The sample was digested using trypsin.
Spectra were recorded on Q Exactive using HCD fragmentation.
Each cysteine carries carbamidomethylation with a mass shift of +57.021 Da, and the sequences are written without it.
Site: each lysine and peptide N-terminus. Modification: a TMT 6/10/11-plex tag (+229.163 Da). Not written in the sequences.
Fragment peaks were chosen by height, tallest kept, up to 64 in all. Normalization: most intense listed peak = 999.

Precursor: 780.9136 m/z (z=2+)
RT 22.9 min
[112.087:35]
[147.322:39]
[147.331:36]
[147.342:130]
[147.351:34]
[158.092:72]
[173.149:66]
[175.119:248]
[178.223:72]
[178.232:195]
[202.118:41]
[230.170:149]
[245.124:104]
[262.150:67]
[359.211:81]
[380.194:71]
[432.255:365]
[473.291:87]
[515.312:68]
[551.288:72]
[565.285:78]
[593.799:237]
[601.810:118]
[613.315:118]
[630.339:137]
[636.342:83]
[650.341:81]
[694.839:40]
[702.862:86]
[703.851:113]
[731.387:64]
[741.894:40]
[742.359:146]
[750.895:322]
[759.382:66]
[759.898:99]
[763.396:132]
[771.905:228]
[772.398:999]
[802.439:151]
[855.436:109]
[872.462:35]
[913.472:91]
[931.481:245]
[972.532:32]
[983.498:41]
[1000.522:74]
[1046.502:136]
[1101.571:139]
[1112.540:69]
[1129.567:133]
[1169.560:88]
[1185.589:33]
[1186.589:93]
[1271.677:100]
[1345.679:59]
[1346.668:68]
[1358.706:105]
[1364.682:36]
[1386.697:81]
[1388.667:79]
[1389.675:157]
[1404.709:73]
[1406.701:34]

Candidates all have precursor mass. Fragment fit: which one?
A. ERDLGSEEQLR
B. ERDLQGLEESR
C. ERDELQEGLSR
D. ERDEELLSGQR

Select C (ERDELQEGLSR).

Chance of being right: 99%
Ions assigned: [(112.087, "Imm-R-NH3"), (158.092, "y1-NH3"), (175.119, "y1"), (230.170, "intact tag"), (245.124, "y2-NH3"), (262.150, "y2"), (359.211, "b1"), (432.255, "y4"), (515.312, "b2"), (565.285, "b7++"), (593.799, "b8++"), (601.810, "y10++"), (613.315, "b3-NH3"), (630.339, "b3"), (650.341, "b9++"), (731.387, "a4"), (742.359, "b4-NH3"), (759.382, "b4"), (771.905, "parent-H2O++"), (772.398, "parent-NH3++"), (802.439, "y7"), (855.436, "b5-NH3"), (872.462, "b5"), (913.472, "y8-H2O"), (931.481, "y8"), (972.532, "a6"), (983.498, "b6-NH3"), (1000.522, "b6"), (1046.502, "y9"), (1101.571, "a7"), (1112.540, "b7-NH3"), (1129.567, "b7"), (1169.560, "b8-NH3"), (1185.589, "y10-NH3"), (1186.589, "b8"), (1358.706, "a10"), (1386.697, "b10")]